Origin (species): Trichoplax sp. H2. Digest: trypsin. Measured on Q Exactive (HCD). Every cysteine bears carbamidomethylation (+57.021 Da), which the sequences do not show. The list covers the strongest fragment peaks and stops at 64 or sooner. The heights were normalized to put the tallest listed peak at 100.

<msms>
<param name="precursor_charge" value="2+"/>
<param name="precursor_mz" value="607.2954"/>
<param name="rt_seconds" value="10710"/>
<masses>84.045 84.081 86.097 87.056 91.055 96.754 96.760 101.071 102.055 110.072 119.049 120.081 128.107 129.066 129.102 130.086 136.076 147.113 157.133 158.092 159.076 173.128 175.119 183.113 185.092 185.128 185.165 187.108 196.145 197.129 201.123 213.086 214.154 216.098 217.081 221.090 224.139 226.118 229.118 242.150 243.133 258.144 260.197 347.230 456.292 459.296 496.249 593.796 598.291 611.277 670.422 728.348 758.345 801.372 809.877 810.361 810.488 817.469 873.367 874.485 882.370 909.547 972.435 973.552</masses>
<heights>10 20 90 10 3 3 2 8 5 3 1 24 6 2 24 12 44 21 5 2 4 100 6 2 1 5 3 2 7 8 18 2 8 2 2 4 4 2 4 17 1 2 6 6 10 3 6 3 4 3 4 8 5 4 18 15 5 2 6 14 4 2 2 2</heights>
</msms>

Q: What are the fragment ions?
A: y1+ 175.119 | y4+ 496.249 | y5+ 611.277 | y6+ 758.345 | y7+ 873.367 | y8+ 972.435 | b2+ 242.150 | y1-NH3+ 158.092 | b2-H2O+ 224.139 | a1+ 101.071 | a2+ 214.154 | p-H2O++ 598.291 | immonium Q-NH3 84.045 | immonium L/I 86.097 | immonium F 120.081 | immonium Y 136.076

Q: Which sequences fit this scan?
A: QLVDFDYASR
Reliability: high, 99%
Alternatives: none close

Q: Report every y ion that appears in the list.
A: y1, y4, y5, y6, y7 and y8.

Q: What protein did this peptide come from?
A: Alpha-mannosidase (TRIADDRAFT_63890, B3RW05, Trichoplax adhaerens), residues 422 to 431.

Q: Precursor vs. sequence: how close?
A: Compared with the calculated m/z (607.2960), the error amounts to -1.0 ppm.